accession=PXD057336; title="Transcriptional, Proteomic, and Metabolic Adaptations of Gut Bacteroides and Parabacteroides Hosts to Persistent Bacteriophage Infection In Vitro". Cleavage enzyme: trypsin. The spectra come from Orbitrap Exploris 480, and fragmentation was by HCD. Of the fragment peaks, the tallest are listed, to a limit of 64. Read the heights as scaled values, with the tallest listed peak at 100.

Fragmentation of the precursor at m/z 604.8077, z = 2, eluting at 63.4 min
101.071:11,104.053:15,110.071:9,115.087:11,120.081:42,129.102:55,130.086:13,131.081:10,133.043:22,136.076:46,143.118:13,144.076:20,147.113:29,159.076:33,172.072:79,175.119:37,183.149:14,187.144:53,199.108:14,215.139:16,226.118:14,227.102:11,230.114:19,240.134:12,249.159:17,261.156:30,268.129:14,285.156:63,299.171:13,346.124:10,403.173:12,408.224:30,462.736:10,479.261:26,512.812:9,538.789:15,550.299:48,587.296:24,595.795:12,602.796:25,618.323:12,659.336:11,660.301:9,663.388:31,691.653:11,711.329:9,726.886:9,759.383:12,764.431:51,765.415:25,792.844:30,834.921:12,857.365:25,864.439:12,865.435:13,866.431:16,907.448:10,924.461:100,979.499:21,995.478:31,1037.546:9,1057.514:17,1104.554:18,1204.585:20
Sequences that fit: {"NGLC(+57.02)TIAAFNK": "99%"}
Modifications: carbamidomethylation on C4; Calculated mass: 1207.6019 Da; Mass error: -0.9 ppm; Matched intensity: 50%; Bonds covered: 9 of 10; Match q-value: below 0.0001; Source protein: Elongation factor Ts (tsf, A0A415MTS2); Residues: 157-167; Taxon: Bacteroides intestinalis; Precursor neutral mass: 1207.601 Da
Labelled peaks:
147.113: y1
261.156: y2
408.224: y3
479.261: y4
550.299: y5
663.388: y6
764.431: y7
924.461: y8
462.736: y8^2
1037.546: y9
172.072: b2
285.156: b3
129.102: y1-H2O
130.086: y1-NH3
268.129: b3-NH3
144.076: a2
187.144: internal TI-CO
215.139: internal TI
120.081: immonium F
133.043: immonium C(cam)